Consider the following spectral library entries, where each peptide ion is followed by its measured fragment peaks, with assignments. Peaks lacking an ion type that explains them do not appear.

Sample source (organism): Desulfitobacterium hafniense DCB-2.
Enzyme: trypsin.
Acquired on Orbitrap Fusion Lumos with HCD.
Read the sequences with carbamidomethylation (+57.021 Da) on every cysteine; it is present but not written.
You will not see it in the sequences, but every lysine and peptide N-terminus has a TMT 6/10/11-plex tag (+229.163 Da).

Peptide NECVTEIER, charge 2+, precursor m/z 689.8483
102.055 8 immonium E
158.093 13 y(1)-17
175.120 100 y(1)
215.140 8 int. EI-28
230.171 74 whole tag
231.098 12 int. TE
243.135 10 int. EI
287.136 15 y(2)-17
290.082 6 int. EC
304.163 10 y(2)
316.219 10 a(1)
344.215 24 b(1)
400.220 8 y(3)-17
417.247 40 y(3)
445.263 14 a(2)
473.258 33 b(2)
605.294 17 a(3)
633.288 62 b(3)
647.338 14 y(5)
680.841 9 precursor-18^2
681.336 19 precursor-17^2
704.362 17 a(4)
732.357 43 b(4)
746.406 11 y(6)
805.410 6 a(5)
815.395 20 b(5)-18
833.405 37 b(5)
906.437 29 y(7)
934.452 25 a(6)
944.438 13 b(6)-18
962.447 84 b(6)
1017.470 8 y(8)-18
1035.480 21 y(8)
1075.532 19 b(7)
Certainty: 0.99

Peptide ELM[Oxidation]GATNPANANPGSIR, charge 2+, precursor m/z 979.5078
175.119 37 y(1)
230.171 70 whole tag
242.114 12 int. PGS
283.141 13 int. NPA
288.204 8 y(2)
331.219 58 a(1)
355.199 7 int. PGSI
359.214 100 b(1)
444.304 37 a(2)
468.222 8 int. PANAN
472.299 43 b(2)
512.284 35 y(5)-17
529.311 38 y(5)
555.336 21 b(3)-64
612.357 19 b(4)-64
626.328 16 y(6)-17
643.353 10 y(6)
683.395 23 b(5)-64
714.390 9 y(7)
784.443 15 b(6)-64
828.433 11 y(8)
898.486 34 b(7)-64
899.486 35 b(7)-64 isotope
947.504 9 precursor-64^2
962.484 15 b(7)
996.525 58 y(10)
1093.543 7 y(11)-17
1094.544 9 y(11)-17 isotope
1110.568 24 y(11)
1211.615 15 y(12)
1339.673 25 y(14)
1365.696 7 b(12)-64
1422.711 17 y(15)-64
1535.794 12 y(16)-64
Certainty: 0.99

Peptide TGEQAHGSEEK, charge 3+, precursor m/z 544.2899
101.071 3 immonium Q
110.072 93 immonium H
167.093 2 int. HG-28
181.109 6 int. AH-28
195.088 11 int. HG
209.104 4 int. AH
230.171 25 whole tag
282.121 2 int. HGS
331.219 6 b(1)
376.277 20 y(1)
388.241 7 b(2)
427.224 13 b(6)^2
449.237 5 y(6)-18^2
455.735 9 b(7)^2
458.242 14 y(6)^2
485.253 3 y(7)-17^2
487.310 3 y(2)-18
489.289 8 a(3)
490.246 2 b(8)-18^2
499.251 4 b(8)^2
499.752 4 b(8)^2 isotope
505.321 23 y(2)
517.284 39 b(3)
538.285 3 precursor-18^3
563.773 3 b(9)^2
616.352 4 y(3)-18
617.349 17 a(4)
628.295 2 b(10)^2
628.796 3 b(10)^2 isotope
634.364 17 y(3)
645.343 78 b(4)
688.385 29 a(5)
703.385 3 y(4)-18
716.380 91 b(5)
721.396 32 y(4)
760.407 9 y(5)-18
778.417 100 y(5)
853.439 3 b(6)
915.476 10 y(6)
986.513 3 y(7)
Certainty: 0.99

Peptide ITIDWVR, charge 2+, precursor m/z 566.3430
112.087 2 immonium R-17
158.093 8 y(1)-17
159.092 31 immonium W
175.120 49 y(1)
187.145 4 int. TI-28
215.140 3 int. TI
230.171 42 whole tag
257.162 10 y(2)-17
258.161 8 int. WV-28
274.120 3 int. DW-28
274.189 5 y(2)
286.156 4 int. WV
302.115 5 int. DW
315.261 16 a(1)
330.168 8 int. TID
343.256 17 b(1)
426.294 2 b(2)-18
443.243 5 y(3)-17
444.304 17 b(2)
460.269 71 y(3)
516.247 2 int. TIDW
529.394 3 a(3)
539.379 2 b(3)-18
557.337 2 precursor-18^2
557.389 9 b(3)
558.270 4 y(4)-17
575.296 4 y(4)
672.416 100 b(4)
688.381 3 y(5)
789.428 21 y(6)
830.501 8 a(5)
858.495 18 b(5)
957.567 2 b(6)
Certainty: 0.99

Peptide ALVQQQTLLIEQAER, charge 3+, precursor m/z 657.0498
101.071 19 immonium Q
158.093 5 y(1)-17
175.120 26 y(1)
187.145 6 int. TL-28
199.181 10 int. LL-28
215.140 8 int. TL
227.176 7 int. LL
230.171 20 whole tag
257.126 10 int. QQ
273.214 6 a(1)
287.136 5 y(2)-17
301.209 27 b(1)
304.163 5 y(2)
358.174 6 y(3)-17
371.194 5 int. IEQ
375.201 6 y(3)
386.299 9 a(2)
414.294 80 b(2)
485.368 11 a(3)
486.233 5 y(4)-17
503.260 20 y(4)
513.363 100 b(3)
613.427 9 a(4)
614.292 5 y(5)-18
632.303 32 y(5)
641.422 73 b(4)
741.485 6 a(5)
745.387 46 y(6)
769.481 28 b(5)
858.472 50 y(7)
897.540 8 b(6)
971.556 24 y(8)
980.577 11 b(7)-18
998.587 6 b(7)
1072.604 23 y(9)
1200.663 6 y(10)
Certainty: 0.99

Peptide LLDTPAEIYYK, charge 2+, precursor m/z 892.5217
136.076 5 immonium Y
169.098 5 int. PA
230.171 100 whole tag
270.146 3 int. TPA
298.141 18 int. PAE
315.261 27 a(1)
343.256 47 b(1)
376.278 31 y(1)
399.190 5 int. TPAE
411.226 7 int. PAEI
428.346 5 a(2)
456.341 20 b(2)
539.343 31 y(2)
571.369 96 b(3)
574.290 3 int. PAEIY
644.422 8 a(4)
654.406 3 b(4)-18
672.417 25 b(4)
702.407 32 y(3)
812.513 3 a(6)
815.491 13 y(4)
840.508 8 b(6)
926.525 3 y(5)-18
941.556 6 a(7)
944.535 6 y(5)
945.538 6 y(5) isotope
969.551 24 b(7)
970.554 25 b(7) isotope
1015.573 3 y(6)
1082.637 9 b(8)
1112.626 17 y(7)
1213.674 7 y(8)
1245.700 3 b(9)
1328.702 3 y(9)
Certainty: 0.99